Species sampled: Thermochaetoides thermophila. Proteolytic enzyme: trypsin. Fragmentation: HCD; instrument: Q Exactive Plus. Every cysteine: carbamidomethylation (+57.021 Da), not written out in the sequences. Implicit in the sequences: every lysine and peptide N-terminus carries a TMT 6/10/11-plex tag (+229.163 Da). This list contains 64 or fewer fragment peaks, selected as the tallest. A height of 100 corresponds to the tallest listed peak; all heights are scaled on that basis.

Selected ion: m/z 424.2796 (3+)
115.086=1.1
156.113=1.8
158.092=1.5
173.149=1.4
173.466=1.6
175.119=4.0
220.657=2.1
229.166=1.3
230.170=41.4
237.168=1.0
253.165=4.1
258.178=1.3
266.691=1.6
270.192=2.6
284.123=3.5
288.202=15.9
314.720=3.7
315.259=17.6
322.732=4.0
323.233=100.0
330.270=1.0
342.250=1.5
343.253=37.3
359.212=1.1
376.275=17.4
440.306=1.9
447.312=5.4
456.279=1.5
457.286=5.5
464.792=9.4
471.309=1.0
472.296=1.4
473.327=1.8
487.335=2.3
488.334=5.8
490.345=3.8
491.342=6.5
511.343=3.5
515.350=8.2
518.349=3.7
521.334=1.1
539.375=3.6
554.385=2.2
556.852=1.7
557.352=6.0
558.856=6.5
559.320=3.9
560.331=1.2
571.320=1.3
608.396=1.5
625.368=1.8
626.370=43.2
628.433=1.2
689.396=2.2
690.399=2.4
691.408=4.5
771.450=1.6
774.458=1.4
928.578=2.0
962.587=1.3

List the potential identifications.
IPADIRK
Match probability: 0.99

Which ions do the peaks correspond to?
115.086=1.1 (?)
156.113=1.8 (?)
158.092=1.5 (?)
173.149=1.4 (?)
173.466=1.6 (?)
175.119=4.0 (?)
220.657=2.1 (?)
229.166=1.3 (?)
230.170=41.4 (whole tag)
237.168=1.0 (?)
253.165=4.1 (?)
258.178=1.3 (y2-NH3^2)
266.691=1.6 (y2^2)
270.192=2.6 (int. IR)
284.123=3.5 (int. PAD)
288.202=15.9 (?)
314.720=3.7 (y3-NH3^2)
315.259=17.6 (a1)
322.732=4.0 (?)
323.233=100.0 (y3^2)
330.270=1.0 (?)
342.250=1.5 (?)
343.253=37.3 (b1)
359.212=1.1 (?)
376.275=17.4 (y1)
440.306=1.9 (b2)
447.312=5.4 (?)
456.279=1.5 (y6-NH3^2)
457.286=5.5 (?)
464.792=9.4 (y6^2)
471.309=1.0 (?)
472.296=1.4 (?)
473.327=1.8 (?)
487.335=2.3 (?)
488.334=5.8 (?)
490.345=3.8 (?)
491.342=6.5 (?)
511.343=3.5 (b3)
515.350=8.2 (y2-NH3)
518.349=3.7 (?)
521.334=1.1 (?)
539.375=3.6 (?)
554.385=2.2 (?)
556.852=1.7 (?)
557.352=6.0 (?)
558.856=6.5 (?)
559.320=3.9 (?)
560.331=1.2 (?)
571.320=1.3 (?)
608.396=1.5 (?)
625.368=1.8 (?)
626.370=43.2 (b4)
628.433=1.2 (y3-NH3)
689.396=2.2 (?)
690.399=2.4 (?)
691.408=4.5 (?)
771.450=1.6 (?)
774.458=1.4 (?)
928.578=2.0 (y6)
962.587=1.3 (?)

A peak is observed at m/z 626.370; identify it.
The signal at m/z 626.370 is annotated b4: the first 4 residues (IPAD), charge 1+.

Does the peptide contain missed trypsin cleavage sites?
Cleavage did not occur after R6; the total is 1.

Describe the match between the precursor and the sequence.
Theoretical m/z = 424.2798, thus error = -0.4 ppm.

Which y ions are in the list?
y1, y2, y3 and y6.